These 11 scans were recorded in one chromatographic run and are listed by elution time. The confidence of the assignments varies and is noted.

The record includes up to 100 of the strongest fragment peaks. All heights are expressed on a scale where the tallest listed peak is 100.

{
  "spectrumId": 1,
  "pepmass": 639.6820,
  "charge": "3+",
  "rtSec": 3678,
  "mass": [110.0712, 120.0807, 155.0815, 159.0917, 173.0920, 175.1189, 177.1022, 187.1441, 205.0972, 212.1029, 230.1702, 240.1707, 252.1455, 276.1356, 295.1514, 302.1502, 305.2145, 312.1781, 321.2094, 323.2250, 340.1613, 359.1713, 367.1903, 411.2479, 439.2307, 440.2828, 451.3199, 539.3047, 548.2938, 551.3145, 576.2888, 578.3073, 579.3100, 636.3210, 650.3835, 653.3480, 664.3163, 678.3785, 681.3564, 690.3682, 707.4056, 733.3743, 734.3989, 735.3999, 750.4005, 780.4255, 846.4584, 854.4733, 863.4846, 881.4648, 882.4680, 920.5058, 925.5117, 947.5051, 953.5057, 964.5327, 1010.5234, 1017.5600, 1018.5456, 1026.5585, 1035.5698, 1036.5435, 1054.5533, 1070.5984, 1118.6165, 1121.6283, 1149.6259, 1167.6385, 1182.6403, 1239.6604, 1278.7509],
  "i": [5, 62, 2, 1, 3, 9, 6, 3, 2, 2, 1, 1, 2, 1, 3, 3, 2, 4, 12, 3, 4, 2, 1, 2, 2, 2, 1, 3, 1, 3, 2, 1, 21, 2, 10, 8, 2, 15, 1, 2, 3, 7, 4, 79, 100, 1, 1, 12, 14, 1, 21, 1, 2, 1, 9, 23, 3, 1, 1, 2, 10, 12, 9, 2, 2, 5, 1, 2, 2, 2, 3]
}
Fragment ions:
110.0712  immonium H
120.0807  immonium F
155.0815  internal AT-H2O
173.0920  internal AT
175.1189  y1
177.1022  internal GF-CO
205.0972  internal GF
212.1029  internal PN
276.1356  internal GFA
295.1514  y2-NH3
305.2145  tag ion
312.1781  y2
340.1613  internal PNQ
367.1903  y6-NH3++
411.2479  y3
439.2307  internal PNQV
539.3047  y4
551.3145  a2
576.2888  internal PNQVH
579.3100  b2
636.3210  y5-NH3
650.3835  a3
653.3480  y5
678.3785  b3
707.4056  a4
733.3743  y6-NH3
735.3999  b4
750.4005  y6
846.4584  y7-NH3
854.4733  a5
863.4846  y7
882.4680  b5
925.5117  a6
947.5051  y8-NH3
953.5057  b6
964.5327  y8
1017.5600  y9-H2O
1018.5456  y9-NH3
1026.5585  a7
1035.5698  y9
1036.5435  b7-H2O
1054.5533  b7
1149.6259  b8-H2O
1167.6385  b8
1182.6403  y10
1239.6604  y11
Top candidate: [TMTpro]-Q[Ammonia-loss]YVGFATLPNQVHR
Reliability: favoured
Alternatives: nothing close
Measured neutral mass: 1916.024 Da

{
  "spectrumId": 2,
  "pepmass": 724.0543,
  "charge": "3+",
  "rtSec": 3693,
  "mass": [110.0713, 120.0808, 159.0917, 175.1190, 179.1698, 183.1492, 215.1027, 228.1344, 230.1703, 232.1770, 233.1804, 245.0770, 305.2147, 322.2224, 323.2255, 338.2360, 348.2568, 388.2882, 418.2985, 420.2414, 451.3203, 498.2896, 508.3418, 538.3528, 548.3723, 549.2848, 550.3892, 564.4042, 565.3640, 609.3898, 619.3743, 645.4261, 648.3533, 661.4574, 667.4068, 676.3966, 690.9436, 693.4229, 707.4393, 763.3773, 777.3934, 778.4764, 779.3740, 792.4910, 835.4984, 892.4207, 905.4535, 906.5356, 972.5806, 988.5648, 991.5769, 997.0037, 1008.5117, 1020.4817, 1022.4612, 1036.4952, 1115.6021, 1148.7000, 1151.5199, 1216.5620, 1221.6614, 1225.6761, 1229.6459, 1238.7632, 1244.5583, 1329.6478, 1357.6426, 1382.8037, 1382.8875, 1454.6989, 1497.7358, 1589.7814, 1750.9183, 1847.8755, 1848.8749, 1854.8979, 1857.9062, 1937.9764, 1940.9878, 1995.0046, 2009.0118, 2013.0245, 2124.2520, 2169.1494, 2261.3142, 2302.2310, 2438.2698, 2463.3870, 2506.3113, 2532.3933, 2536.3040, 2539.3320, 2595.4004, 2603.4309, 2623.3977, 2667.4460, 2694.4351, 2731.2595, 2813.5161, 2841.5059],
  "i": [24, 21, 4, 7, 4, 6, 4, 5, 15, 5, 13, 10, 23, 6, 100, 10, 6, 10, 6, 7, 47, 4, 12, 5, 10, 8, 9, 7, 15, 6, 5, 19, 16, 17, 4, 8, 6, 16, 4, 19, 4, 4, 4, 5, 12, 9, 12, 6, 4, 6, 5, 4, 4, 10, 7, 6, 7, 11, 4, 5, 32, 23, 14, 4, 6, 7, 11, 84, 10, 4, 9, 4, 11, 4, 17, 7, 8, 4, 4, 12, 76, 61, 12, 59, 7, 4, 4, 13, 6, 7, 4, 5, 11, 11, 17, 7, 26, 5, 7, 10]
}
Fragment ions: no ion series assigned
Top candidate: not identified
Measured neutral mass: 2169.141 Da

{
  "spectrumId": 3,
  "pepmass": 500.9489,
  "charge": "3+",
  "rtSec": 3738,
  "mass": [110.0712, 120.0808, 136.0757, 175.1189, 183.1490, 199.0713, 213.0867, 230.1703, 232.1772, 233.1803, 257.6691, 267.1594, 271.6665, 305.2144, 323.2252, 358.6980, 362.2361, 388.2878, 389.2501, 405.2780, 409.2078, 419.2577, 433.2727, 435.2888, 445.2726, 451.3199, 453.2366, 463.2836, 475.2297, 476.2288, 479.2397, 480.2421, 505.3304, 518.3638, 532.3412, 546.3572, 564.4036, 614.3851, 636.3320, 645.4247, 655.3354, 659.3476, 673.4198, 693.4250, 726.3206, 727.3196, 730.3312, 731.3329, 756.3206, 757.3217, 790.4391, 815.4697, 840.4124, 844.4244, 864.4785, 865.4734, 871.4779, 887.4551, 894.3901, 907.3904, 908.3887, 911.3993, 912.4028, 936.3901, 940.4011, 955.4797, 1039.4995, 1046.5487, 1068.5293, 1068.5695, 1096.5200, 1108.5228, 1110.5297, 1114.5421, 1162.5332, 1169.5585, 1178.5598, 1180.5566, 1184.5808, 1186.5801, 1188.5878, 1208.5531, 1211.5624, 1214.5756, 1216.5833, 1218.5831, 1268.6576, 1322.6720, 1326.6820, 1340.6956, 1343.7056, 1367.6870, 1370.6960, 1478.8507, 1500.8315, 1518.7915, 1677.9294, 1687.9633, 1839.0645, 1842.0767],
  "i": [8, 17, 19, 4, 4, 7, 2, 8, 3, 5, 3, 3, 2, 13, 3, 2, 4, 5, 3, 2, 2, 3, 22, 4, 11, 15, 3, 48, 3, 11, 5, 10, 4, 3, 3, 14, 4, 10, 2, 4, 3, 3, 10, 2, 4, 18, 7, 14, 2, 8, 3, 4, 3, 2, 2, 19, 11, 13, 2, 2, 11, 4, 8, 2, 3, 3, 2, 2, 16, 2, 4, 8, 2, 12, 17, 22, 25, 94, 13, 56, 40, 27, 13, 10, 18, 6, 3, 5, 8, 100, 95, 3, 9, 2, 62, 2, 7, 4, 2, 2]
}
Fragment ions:
120.0808  immonium F
136.0757  immonium Y
305.2144  tag ion
405.2780  a1
433.2727  b1
451.3199  y1
518.3638  a2
546.3572  b2
614.3851  y2
693.4250  b3
887.4551  b5
955.4797  y5
1068.5695  y6
1500.8315  precursor
Top candidate: [TMTpro]-QIFGDYK[TMTpro] with a sodium ion in place of a proton (+21.982 Da); the site is not settled
Reliability: uncertain
Alternatives: nothing close
Measured neutral mass: 1499.825 Da

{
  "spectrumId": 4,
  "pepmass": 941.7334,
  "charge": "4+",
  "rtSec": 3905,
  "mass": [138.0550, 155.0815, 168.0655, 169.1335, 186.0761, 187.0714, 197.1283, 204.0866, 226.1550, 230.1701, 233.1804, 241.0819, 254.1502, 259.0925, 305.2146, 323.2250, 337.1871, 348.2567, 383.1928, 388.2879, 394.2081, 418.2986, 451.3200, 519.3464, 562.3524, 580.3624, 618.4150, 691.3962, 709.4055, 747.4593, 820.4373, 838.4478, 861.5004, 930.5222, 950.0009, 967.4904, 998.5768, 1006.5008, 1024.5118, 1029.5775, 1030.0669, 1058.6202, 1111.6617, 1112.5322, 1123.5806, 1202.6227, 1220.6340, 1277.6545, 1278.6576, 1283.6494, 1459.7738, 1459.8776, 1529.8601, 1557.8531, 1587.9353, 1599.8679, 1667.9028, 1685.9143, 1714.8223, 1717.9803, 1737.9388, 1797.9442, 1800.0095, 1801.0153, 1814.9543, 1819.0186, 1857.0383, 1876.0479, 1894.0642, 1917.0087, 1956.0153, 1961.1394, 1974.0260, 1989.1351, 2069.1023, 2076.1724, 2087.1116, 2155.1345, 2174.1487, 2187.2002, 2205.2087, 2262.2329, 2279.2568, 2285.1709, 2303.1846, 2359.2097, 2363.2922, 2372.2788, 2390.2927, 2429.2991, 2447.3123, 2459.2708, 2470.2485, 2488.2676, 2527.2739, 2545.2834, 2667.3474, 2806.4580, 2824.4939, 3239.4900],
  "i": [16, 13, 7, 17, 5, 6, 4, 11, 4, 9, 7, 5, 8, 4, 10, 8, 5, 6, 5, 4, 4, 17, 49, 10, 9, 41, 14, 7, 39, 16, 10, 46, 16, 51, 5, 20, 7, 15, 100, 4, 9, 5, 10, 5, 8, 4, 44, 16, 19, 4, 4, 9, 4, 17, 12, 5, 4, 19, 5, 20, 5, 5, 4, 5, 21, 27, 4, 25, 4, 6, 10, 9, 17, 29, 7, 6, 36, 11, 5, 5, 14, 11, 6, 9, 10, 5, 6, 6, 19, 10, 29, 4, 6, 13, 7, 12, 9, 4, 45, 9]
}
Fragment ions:
155.0815  internal GP
169.1335  internal PV-CO
187.0714  internal EG
197.1283  internal PV
241.0819  internal EE-H2O
254.1502  internal GPV
259.0925  internal EE
305.2146  tag ion
383.1928  internal PVGE
418.2986  b1
451.3200  y1
519.3464  b2
562.3524  y2-H2O
580.3624  y2
618.4150  b3
691.3962  y3-H2O
709.4055  y3
747.4593  b4
820.4373  y4-H2O
838.4478  y4
861.5004  b5
930.5222  b6-H3PO4
967.4904  y5
1006.5008  y22+++
1024.5118  y6
1123.5806  y7
1202.6227  y8-H2O
1220.6340  y8
1277.6545  y9
1278.6576  y9 isotope
1459.8776  b8-H3PO4
1529.8601  a8
1557.8531  b8
1587.9353  b9-H3PO4
1667.9028  b9-H2O
1685.9143  b9
1797.9442  b10-NH3
1814.9543  b10
2155.1345  b14-H2O
2285.1709  b15-NH3
2359.2097  b16
2470.2485  b17-NH3
2527.2739  b18-NH3
Top candidate: [TMTpro]-LTVENS[Phospho]PK[TMTpro]QETGISEGQGPVGEEEEK[TMTpro]
Reliability: secure
Alternatives: nothing close
Modified residues: a TMTpro tag on the N-terminus, phosphorylation on S6, a TMTpro tag on K8 and a TMTpro tag on K26 | Formula: C139[13C]21H263N34[15N]6O60P | Cleavages seen: 18 of 25 | Measured neutral mass: 3762.904 Da

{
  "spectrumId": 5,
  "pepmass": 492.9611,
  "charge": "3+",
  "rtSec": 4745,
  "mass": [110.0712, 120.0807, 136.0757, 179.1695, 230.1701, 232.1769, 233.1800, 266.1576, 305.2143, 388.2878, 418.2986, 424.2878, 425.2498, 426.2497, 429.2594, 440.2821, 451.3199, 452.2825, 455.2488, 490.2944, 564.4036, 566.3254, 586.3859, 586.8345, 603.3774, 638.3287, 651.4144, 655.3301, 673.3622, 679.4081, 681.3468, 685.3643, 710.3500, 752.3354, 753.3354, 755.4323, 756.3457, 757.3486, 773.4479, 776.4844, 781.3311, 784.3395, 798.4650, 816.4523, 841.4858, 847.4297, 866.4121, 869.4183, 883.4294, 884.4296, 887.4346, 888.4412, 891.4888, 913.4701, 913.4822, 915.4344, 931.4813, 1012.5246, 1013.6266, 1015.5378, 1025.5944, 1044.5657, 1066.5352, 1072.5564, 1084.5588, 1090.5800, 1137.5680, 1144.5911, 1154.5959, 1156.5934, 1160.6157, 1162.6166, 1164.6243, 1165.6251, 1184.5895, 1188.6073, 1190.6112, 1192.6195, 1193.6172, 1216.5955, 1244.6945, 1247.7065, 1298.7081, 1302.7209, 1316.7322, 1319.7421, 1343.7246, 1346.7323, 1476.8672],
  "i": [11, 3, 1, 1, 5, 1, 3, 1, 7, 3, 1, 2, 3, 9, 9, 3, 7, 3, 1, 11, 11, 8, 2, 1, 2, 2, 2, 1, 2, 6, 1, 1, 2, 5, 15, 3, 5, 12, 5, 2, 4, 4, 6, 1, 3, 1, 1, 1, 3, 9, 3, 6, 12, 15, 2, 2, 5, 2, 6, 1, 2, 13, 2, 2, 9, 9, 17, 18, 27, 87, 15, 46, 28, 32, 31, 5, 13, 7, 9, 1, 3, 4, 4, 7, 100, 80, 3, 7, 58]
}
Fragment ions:
120.0807  immonium F
305.2143  tag ion
424.2878  a1
451.3199  y1
452.2825  b1
564.4036  y2
566.3254  b2
651.4144  a3
679.4081  b3
798.4650  y4
913.4701  b5
1025.5944  y6
1476.8672  precursor
Top candidate: [TMTpro]-FNIPDLK[TMTpro] with a sodium ion in place of a proton (+21.982 Da) (unlocalised)
Reliability: uncertain
Alternatives: nothing close
Measured neutral mass: 1475.861 Da

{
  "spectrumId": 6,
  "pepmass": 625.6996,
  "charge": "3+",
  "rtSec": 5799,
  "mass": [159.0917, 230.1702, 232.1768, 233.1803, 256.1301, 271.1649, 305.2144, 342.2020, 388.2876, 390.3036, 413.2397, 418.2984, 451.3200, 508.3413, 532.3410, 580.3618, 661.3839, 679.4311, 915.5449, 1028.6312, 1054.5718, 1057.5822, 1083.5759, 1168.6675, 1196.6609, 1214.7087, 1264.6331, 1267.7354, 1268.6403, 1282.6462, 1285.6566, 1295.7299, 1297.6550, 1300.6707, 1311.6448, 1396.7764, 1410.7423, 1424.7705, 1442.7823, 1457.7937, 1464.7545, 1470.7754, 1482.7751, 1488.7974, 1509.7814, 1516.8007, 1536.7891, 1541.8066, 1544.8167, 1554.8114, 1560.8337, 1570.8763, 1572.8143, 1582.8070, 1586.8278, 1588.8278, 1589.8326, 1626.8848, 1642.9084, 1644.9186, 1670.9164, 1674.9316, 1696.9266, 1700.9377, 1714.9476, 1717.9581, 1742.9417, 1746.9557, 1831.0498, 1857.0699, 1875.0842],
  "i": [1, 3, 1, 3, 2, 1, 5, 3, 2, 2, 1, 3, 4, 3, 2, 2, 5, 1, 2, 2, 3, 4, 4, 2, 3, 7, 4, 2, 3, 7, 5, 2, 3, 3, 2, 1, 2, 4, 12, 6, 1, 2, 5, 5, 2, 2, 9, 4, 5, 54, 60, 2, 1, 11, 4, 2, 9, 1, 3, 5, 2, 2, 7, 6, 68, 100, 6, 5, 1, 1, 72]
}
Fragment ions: no ion series assigned
Top candidate: no reliable match
Measured neutral mass: 1874.077 Da

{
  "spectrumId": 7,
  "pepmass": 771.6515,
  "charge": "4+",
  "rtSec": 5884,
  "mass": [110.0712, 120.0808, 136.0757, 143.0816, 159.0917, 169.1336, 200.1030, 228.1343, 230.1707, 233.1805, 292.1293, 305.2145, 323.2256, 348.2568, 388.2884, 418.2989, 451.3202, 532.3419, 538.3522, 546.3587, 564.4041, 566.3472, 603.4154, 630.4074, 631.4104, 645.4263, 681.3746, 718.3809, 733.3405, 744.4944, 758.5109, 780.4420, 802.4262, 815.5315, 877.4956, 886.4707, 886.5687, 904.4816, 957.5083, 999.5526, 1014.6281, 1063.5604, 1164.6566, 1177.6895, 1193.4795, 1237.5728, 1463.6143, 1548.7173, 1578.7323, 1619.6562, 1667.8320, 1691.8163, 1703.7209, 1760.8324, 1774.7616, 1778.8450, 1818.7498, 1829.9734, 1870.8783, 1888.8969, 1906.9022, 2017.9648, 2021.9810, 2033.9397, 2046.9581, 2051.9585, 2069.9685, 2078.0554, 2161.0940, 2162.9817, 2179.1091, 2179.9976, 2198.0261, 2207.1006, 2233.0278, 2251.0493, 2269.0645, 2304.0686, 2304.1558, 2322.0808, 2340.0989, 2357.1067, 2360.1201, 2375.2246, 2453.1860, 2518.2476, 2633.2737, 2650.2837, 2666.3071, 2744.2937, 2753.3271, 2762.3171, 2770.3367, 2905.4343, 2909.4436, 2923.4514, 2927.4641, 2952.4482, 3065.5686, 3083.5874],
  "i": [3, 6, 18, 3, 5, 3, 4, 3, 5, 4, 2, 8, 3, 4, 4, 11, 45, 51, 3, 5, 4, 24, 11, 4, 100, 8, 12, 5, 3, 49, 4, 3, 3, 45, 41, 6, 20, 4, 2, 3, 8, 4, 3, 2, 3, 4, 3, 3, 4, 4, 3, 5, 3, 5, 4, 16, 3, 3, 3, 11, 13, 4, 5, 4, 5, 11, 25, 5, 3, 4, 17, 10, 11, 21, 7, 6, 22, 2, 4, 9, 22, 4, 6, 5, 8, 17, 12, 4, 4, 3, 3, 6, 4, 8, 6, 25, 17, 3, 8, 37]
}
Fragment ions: no ion series assigned
Top candidate: unassigned
Measured neutral mass: 3082.577 Da

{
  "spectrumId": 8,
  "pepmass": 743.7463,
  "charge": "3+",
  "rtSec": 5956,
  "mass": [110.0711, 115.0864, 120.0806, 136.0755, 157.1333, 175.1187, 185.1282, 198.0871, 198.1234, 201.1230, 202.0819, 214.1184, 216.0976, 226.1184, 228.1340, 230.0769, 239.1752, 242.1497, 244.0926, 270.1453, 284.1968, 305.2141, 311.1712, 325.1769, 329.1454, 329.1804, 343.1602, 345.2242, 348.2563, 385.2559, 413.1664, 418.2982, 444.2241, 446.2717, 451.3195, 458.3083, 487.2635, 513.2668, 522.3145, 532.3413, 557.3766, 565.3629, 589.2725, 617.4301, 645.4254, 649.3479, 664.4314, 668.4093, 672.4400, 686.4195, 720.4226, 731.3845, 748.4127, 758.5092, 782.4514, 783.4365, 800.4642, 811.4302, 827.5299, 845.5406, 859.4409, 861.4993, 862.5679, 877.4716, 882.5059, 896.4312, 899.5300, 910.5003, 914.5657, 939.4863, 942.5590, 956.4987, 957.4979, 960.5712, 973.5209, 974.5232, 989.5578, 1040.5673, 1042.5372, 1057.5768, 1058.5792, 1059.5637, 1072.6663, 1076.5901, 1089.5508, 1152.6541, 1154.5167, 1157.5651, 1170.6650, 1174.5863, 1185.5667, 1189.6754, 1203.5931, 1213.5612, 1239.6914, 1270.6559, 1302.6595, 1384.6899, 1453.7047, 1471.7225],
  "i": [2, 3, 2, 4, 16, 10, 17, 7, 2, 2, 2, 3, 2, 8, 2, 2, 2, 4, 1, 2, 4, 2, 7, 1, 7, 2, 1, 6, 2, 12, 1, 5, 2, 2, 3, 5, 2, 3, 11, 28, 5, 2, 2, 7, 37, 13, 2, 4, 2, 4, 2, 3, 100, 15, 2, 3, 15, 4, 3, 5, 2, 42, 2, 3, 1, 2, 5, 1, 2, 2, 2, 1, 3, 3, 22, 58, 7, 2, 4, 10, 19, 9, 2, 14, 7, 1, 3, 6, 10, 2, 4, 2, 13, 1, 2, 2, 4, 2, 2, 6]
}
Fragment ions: no ion series assigned
Top candidate: unknown
Measured neutral mass: 2228.217 Da

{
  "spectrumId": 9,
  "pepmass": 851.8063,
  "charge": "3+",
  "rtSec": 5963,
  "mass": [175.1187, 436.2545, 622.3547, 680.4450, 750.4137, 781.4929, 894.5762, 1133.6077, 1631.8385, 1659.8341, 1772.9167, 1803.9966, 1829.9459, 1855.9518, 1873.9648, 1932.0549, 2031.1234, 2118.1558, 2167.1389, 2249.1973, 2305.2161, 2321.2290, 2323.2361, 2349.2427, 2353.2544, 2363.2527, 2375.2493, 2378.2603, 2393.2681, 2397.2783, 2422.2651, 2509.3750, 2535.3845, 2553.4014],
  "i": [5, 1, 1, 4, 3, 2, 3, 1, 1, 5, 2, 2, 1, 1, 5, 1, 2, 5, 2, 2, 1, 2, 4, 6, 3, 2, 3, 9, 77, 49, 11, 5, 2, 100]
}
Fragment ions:
175.1187  y1
436.2545  b1
622.3547  b3
680.4450  y6
750.4137  b4
781.4929  y7
894.5762  y8
1631.8385  a13
1659.8341  b13
1772.9167  b14
1803.9966  y17
1855.9518  b15-H2O
1873.9648  b15
1932.0549  y18
2031.1234  y19
2118.1558  y20
2167.1389  b18
2249.1973  b19-NH3
2553.4014  precursor
Top candidate: [TMTpro]-MSVQPTVSLGGFEITPPVVLR and a sodium ion in place of a proton (+21.982 Da), position not fixed by the fragments
Reliability: uncertain
Alternatives: nothing close
Measured neutral mass: 2552.397 Da

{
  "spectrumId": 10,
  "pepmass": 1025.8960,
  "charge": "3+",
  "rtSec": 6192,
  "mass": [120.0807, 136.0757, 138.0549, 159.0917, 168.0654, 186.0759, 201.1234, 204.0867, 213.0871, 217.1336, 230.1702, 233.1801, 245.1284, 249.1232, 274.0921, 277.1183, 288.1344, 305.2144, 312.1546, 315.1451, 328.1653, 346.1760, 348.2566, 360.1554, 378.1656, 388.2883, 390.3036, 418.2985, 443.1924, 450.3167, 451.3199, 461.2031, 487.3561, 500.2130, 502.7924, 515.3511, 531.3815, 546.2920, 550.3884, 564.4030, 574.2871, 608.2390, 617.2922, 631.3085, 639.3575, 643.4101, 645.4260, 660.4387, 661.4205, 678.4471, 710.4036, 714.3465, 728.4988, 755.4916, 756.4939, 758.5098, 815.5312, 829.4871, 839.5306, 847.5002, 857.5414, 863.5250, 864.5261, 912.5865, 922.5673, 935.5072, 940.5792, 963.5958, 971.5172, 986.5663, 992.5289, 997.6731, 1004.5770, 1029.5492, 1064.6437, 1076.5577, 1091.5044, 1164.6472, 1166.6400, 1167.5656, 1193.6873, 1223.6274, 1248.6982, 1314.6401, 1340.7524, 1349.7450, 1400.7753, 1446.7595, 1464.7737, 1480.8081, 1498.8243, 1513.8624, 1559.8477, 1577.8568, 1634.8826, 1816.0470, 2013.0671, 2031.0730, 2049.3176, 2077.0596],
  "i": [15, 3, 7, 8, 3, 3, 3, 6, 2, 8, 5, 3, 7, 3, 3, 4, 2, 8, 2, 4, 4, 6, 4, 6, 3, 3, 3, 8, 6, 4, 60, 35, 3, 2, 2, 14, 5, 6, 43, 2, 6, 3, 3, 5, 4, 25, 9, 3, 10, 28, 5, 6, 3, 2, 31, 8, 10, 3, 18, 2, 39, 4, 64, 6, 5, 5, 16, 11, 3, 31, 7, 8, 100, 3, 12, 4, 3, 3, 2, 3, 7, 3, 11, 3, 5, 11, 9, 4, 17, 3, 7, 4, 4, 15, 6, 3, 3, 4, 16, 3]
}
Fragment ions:
120.0807  immonium F
159.0917  immonium W
201.1234  internal TV
217.1336  internal PF-CO
245.1284  internal PF
249.1232  internal FT
277.1183  internal FE
305.2144  tag ion
315.1451  internal WQ
328.1653  internal PFT-H2O
346.1760  internal PFT
360.1554  internal TFE-H2O
378.1656  internal TFE
451.3199  y1
461.2031  internal PFTD
487.3561  a2
515.3511  b2
550.3884  y2
574.2871  internal PFTDI
631.3085  internal PFTDIG
643.4101  b3
660.4387  y3-H2O
661.4205  y3-NH3
678.4471  y3
728.4988  a4
756.4939  b4
839.5306  b5-H2O
847.5002  y4-NH3
857.5414  b5
864.5261  y4
940.5792  b6-CH4SO
963.5958  y5
986.5663  b6-H2O
1004.5770  b6
1064.6437  y6
1193.6873  y7
1248.6982  b8
1340.7524  y8
1349.7450  b9
1400.7753  b10-CH4SO
1446.7595  b10-H2O
1464.7737  b10
1480.8081  y10-H2O
1498.8243  y10
1513.8624  b11-CH4SO
1559.8477  b11-H2O
1577.8568  b11
1634.8826  b12
Top candidate: [TMTpro]-PIQITM[Oxidation]PFTDIGTFETVWQVK[TMTpro]
Reliability: secure
Alternatives: nothing close
Modified residues: a TMTpro tag on the N-terminus, oxidation on M6 and a TMTpro tag on K21 | Formula: C131[13C]14H225N27[15N]4O39S | Cleavages seen: 18 of 20 | Taxon: Rattus norvegicus | Measured neutral mass: 3074.666 Da

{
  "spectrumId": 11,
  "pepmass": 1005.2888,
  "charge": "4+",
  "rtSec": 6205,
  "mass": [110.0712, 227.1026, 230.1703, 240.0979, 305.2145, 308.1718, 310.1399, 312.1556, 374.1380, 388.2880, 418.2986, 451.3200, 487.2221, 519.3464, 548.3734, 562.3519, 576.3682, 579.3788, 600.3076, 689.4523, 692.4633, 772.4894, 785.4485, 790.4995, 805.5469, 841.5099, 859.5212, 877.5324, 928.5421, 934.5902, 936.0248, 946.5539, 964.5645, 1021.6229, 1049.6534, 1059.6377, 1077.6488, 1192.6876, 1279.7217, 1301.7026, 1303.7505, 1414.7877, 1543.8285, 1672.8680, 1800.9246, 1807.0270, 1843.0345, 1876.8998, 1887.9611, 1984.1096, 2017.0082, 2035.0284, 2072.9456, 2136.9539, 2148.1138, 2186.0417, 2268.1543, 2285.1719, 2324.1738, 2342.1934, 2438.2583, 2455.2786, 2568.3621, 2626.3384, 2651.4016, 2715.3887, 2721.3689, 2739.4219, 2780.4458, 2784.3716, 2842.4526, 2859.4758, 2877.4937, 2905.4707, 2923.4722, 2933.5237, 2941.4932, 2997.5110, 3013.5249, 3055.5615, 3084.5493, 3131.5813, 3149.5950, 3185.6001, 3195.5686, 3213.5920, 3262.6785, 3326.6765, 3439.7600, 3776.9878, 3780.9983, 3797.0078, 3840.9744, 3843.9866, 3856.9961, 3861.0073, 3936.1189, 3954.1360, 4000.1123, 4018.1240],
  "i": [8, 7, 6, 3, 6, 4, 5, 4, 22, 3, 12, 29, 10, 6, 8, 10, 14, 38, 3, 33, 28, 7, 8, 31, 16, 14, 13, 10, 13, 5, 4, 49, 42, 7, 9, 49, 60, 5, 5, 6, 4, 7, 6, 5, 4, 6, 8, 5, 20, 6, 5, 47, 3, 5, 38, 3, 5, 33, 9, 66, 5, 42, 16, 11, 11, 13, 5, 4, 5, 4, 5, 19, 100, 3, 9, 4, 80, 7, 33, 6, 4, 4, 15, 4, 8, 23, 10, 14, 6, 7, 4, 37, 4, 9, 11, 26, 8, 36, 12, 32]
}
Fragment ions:
110.0712  immonium H
227.1026  internal PE
305.2145  tag ion
308.1718  internal LGH
374.1380  internal PEM[Oxidation]
418.2986  b1
451.3200  y1
487.2221  internal IPEM[Oxidation]
519.3464  b2
548.3734  a3
562.3519  y2-NH3
576.3682  b3
579.3788  y2
600.3076  internal PEM[Oxidation]IL
689.4523  b4
692.4633  y3
772.4894  b5-H2O
790.4995  b5
805.5469  y4
859.5212  b6-H2O
877.5324  b6
934.5902  y5
936.0248  b15++
946.5539  b7-H2O
964.5645  b7
1021.6229  y6
1049.6534  a8
1059.6377  b8-H2O
1077.6488  b8
1192.6876  y8
1279.7217  y9
1303.7505  b10
1543.8285  y11
1672.8680  y12
1800.9246  y13
1807.0270  b15-CH4SO
1887.9611  y14
1984.1096  b16
2017.0082  y15-H2O
2035.0284  y15
2148.1138  y16
2268.1543  y17-NH3
2285.1719  y17
2324.1738  y18-H2O
2342.1934  y18
2438.2583  y19-NH3
2455.2786  y19
2568.3621  y20
2626.3384  b21
2651.4016  y21-CH4SO
2715.3887  y21
2739.4219  b22
2780.4458  y22-CH4SO
2877.4937  y23-CH4SO
2923.4722  y23-H2O
2933.5237  b25-CH4SO
2941.4932  y23
2997.5110  b25
3084.5493  b26
3149.5950  b27-CH4SO
3185.6001  a27
3195.5686  b27-H2O
3213.5920  b27
3262.6785  b28-CH4SO
3326.6765  b28
3439.7600  b29
4018.1240  precursor
Top candidate: [TMTpro]-LTGLTSSIPEM[Oxidation]ILGHLFSQEELSGNSELIQK[TMTpro] with a sodium ion in place of a proton (+21.982 Da); the site is not settled
Reliability: probable
Alternatives: nothing close
Taxon: Rattus norvegicus | Measured neutral mass: 4017.126 Da

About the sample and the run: The sample was prepared from Rattus norvegicus. Digestion of the proteins employed trypsin. Spectra from Q Exactive HF.